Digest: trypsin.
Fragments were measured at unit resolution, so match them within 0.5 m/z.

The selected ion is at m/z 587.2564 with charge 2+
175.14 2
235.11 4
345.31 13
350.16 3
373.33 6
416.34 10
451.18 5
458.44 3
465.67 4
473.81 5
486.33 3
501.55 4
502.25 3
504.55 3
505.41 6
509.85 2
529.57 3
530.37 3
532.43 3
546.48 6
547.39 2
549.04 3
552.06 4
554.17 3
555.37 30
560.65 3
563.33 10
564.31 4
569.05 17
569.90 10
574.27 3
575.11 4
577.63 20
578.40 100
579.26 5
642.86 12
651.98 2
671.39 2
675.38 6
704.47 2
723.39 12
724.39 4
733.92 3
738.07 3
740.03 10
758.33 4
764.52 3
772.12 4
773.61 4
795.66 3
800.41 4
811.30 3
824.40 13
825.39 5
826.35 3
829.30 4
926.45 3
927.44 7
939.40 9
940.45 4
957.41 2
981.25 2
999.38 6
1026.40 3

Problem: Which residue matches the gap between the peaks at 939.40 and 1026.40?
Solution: Gap of 87.00 observed, consistent with residue mass 87.03 for serine (S).

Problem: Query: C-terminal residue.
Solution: Arginine, symbol R.

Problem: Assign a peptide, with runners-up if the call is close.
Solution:
1. M(ox)SDTC(cam)FAGIR - confident

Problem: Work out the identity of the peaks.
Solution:
175.14 → y1+
235.11 → b2+
345.31 → y3+
350.16 → b3+
416.34 → y4+
451.18 → b4+
563.33 → y5+
564.31 → y5+ isotope
578.40 → precursor-H2O++
723.39 → y6+
724.39 → y6+ isotope
758.33 → b6+
811.30 → b7-H2O+
824.40 → y7+
825.39 → y7+ isotope
829.30 → b7+
939.40 → y8+
940.45 → y8+ isotope
999.38 → b9+
1026.40 → y9+

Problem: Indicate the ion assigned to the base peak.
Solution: The peak at m/z 578.40 is precursor-H2O++: the whole peptide after loss of water.

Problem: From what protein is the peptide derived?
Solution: CUB domain-containing protein (CGI_10018548, K1QZK9), residues 179 to 188.